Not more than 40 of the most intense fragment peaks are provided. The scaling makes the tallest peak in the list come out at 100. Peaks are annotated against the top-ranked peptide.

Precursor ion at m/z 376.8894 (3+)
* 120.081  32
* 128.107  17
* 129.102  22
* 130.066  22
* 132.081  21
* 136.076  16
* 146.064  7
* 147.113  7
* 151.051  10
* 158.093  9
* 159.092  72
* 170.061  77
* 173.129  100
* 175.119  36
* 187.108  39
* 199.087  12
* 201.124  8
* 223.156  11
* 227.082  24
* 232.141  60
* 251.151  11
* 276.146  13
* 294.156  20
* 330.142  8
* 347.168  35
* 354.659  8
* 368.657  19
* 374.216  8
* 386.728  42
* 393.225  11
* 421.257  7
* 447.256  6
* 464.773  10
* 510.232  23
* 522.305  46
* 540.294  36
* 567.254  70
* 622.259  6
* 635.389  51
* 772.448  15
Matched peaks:
| m/z | ion |
|---|---|
| 175.119 | y1 +R |
| 421.257 | y3 +FV |
| 522.305 | y4 +T |
| 635.389 | y5 +L |
| 772.448 | y6 +H |
| 386.728 | y6++ |
| 464.773 | y8++ +GV |
| 201.124 | b2 +SL |
| 158.093 | y1-NH3 |
| 173.129 | a2 |
| 294.156 | int(GVH) |
| 120.081 | immonium F |
Likeliest peptide: SLGVHLTFVR
Probability: 99%
Mass error: +1.1 ppm
Explained intensity: 36%
Cleavages seen: 6 of 9
Source protein: Arf-GAP domain-containing protein (101746692, A0A8R1WJT7)
Residues: 56-65
Taxon: Bombyx mori
Measured neutral mass: 1127.646 Da

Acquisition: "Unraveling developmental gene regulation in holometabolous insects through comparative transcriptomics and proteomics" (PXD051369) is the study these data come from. Sample source (organism): Bombyx mori. Experimental condition: material: whole animal; time: pupa, day 3 post-pupation; stage: pupa. enzyme=trypsin. Measured on Orbitrap Exploris 480 (HCD).